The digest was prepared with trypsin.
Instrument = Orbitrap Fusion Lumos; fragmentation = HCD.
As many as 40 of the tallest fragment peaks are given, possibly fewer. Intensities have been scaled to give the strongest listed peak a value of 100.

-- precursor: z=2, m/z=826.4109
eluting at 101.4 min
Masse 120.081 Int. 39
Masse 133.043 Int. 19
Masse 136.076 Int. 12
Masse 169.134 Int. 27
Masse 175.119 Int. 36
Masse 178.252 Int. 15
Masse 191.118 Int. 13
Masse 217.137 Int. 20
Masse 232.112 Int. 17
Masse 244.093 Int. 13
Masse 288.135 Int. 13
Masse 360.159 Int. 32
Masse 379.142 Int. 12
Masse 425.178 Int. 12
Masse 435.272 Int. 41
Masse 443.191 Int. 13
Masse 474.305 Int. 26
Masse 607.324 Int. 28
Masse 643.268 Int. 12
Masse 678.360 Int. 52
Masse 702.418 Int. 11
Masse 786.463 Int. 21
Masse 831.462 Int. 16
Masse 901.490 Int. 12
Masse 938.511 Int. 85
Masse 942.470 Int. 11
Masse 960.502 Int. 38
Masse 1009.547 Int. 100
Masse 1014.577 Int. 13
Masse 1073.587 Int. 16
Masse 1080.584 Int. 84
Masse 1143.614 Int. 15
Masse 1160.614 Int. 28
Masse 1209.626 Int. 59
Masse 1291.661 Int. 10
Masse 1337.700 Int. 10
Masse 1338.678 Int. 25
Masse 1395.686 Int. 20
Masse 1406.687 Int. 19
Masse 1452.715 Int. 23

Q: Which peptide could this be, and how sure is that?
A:
- AGAGGEEAALFAGDLFR: confident

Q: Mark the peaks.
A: Imm-F at 120.08, y1 at 175.12, GGE internal at 244.09, b6-H2O at 425.18, y3 at 435.27, b6 at 443.19, y5 at 607.32, b8 at 643.27, y6 at 678.36, y8 at 938.51, y9 at 1009.55, y10 at 1080.58, y11 at 1209.63, y12 at 1338.68, y13 at 1395.69, y14 at 1452.72
Further peaks fit a co-eluting peptide: LMDMSIEELDLSVR (2+), giving b3 at 360.16, y4 at 474.31, y6 at 702.42, y7 at 831.46, y8 at 960.50, y9 at 1073.59, y10 at 1160.61, y11 at 1291.66, y12 at 1406.69